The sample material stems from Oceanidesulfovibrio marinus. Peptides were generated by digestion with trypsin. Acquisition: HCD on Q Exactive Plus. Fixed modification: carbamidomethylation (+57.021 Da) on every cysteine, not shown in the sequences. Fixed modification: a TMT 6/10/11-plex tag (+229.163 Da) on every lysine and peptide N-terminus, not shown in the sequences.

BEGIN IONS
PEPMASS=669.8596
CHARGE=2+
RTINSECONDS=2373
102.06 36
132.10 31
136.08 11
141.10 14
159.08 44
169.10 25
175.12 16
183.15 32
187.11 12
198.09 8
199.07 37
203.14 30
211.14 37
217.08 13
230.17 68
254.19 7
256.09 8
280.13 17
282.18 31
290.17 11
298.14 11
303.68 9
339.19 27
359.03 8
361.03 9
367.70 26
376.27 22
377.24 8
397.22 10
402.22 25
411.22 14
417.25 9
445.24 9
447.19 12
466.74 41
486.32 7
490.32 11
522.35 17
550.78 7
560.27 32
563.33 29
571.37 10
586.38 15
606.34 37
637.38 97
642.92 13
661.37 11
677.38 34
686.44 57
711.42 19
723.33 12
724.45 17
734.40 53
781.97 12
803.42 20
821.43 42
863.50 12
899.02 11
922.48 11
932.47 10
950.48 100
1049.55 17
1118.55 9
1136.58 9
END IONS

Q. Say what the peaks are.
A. y1 +L = 132.10, y2 +A = 203.14, y3 +S = 290.17, b1 +F = 377.24, b3 +TQ = 606.34, b4 +A = 677.38, b5 +G = 734.40, b6 +S = 821.43, b7 +E = 950.48, b8 +V = 1049.55, b9 +S = 1136.58, b6-H2O = 803.42, b7-H2O = 932.47, a7 = 922.48, Imm-E = 102.06, tag ion = 230.17

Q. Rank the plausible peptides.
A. FTQAGSEVSAL
Certainty: 0.99

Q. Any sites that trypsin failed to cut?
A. Missed sites: 0.

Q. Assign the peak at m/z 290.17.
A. The peak at m/z 290.17 comes from y3, that is, the last 3 residues (SAL), charge 1+.

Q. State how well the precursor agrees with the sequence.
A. The error is +1.2 ppm, given a calculated m/z of 669.8588.

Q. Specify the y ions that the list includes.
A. y1, y2 and y3.